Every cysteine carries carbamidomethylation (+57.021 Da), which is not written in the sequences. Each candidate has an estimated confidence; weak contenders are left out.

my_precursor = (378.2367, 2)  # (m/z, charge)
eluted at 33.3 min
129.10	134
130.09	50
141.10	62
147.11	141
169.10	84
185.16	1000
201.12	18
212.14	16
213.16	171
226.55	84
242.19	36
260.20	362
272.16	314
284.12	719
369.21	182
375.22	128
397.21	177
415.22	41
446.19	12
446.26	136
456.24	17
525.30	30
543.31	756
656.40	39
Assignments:
147.11 → y1 +K
260.20 → y2 +L
375.22 → y3 +D
446.26 → y4 +A
543.31 → y5 +P
272.16 → y5 2+
656.40 → y6 +L
213.16 → b2 +VL
129.10 → y1-H2O
130.09 → y1-NH3
242.19 → y2-H2O
525.30 → y5-H2O
185.16 → a2
141.10 → int. PA-CO
169.10 → int. PA
284.12 → int. PAD
397.21 → int. LPAD
Putative peptide: VLPADLK (confidence 98%)
Modifications: none; Elemental formula: C35H62N8O10; Precursor error: -0.1 ppm; Bond coverage: 6 of 6; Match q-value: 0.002

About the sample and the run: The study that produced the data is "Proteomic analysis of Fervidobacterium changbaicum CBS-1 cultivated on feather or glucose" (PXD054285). The sample was sourced from Fervidobacterium changbaicum. Enzyme used for proteolysis: trypsin. The instrument in this experiment was Orbitrap Exploris 480.